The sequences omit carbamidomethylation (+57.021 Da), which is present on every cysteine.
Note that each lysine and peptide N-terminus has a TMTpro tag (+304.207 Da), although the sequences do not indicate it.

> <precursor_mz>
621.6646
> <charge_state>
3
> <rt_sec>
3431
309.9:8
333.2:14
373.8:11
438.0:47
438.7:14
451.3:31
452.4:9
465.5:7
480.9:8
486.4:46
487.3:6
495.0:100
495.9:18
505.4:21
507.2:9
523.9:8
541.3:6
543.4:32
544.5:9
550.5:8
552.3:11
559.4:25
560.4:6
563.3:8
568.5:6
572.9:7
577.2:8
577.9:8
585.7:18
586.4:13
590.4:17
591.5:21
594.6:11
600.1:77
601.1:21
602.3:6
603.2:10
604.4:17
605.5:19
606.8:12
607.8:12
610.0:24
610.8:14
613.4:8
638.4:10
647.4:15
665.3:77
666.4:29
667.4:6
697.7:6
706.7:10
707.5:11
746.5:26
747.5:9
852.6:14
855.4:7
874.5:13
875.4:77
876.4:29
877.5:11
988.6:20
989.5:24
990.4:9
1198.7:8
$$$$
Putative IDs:
- TVLQQNPIPMM(+15.99)DR: 50%
- TVLQQNPIPM(+15.99)MDR: 45%
Taxon: Homo sapiens
Neutral mass: 1861.972 Da
Fragment ions (best match):
665.3 y5
333.2 y5 2+
875.4 y7
989.5 y8
559.4 y9 2+
505.4 b2
309.9 b3 2+
746.5 b4
874.5 b5
988.6 b6
495.0 b6 2+
543.4 b7 2+
1198.7 b8
600.1 b8 2+
550.5 y9-H2O 2+
590.4 a3
438.0 y7 2+ or b5 2+
666.4 y5 M+1
747.5 b4 M+1
876.4 y7 M+1
990.4 y8 M+1

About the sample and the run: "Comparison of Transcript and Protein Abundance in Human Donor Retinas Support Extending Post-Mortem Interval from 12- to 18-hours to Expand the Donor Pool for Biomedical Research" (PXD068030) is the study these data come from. The sample under study is from Homo sapiens. The sample: material: retina (macular punch inferior to fovea); mixed in multiplex: post-mortem interval 12 h and 18 h, 7 donors; fraction: high pH fraction 26% acetonitrile. Protease for the digest: trypsin. The measurements used Orbitrap Eclipse as the mass spectrometer and CID for fragmentation. The fragment scans are low resolution (about ±0.5 m/z).